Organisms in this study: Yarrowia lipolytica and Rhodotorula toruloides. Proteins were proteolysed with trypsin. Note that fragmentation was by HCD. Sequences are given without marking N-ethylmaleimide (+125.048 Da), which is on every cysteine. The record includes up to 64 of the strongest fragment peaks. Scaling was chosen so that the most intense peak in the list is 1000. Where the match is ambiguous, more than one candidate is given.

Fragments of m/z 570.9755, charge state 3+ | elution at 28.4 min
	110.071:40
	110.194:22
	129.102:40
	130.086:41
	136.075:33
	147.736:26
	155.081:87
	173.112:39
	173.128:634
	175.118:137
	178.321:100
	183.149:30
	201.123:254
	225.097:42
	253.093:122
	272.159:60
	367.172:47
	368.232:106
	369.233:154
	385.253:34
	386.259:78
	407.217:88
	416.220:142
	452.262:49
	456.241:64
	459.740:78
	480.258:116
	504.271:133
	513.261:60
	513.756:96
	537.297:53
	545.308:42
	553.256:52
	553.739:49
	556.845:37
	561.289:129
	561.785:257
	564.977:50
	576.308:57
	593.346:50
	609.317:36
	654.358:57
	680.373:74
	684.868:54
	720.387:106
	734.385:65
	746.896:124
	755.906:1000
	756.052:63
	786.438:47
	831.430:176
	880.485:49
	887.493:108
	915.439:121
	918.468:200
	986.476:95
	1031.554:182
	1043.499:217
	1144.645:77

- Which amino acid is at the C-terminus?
  Lysine, K.

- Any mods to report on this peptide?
  Negative.

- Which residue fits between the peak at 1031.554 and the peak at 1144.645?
  Delta = 113.091; match: leucine or isoleucine (L/I) (residue mass 113.084).

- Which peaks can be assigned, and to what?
  y5 = 576.31 | y7 +GT = 734.39 | y8 +P = 831.43 | y8++ = 416.22 | y9 +S = 918.47 | y9++ = 459.74 | y10 +I = 1031.55 | y11 +L = 1144.65 | y13++ +SH = 684.87 | y14++ +A = 720.39 | y15++ +A = 755.91 | y15+++ = 504.27 | y16+++ +V = 537.30 | b2 +TV = 201.12 | b3 +A = 272.16 | b7 = 680.37 | b9 +IS = 880.49 | y1-H2O = 129.10 | y1-NH3 = 130.09 | y8-H2O++ = 407.22 | y15-H2O++ = 746.90 | a2 = 173.13 | prec-H2O+++ = 564.98 | internal-PG = 155.08 | internal-SH = 225.10 | internal-AASH = 367.17 | imm H = 110.07

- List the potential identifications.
  TVAASHLISPGTGSERK, 0.99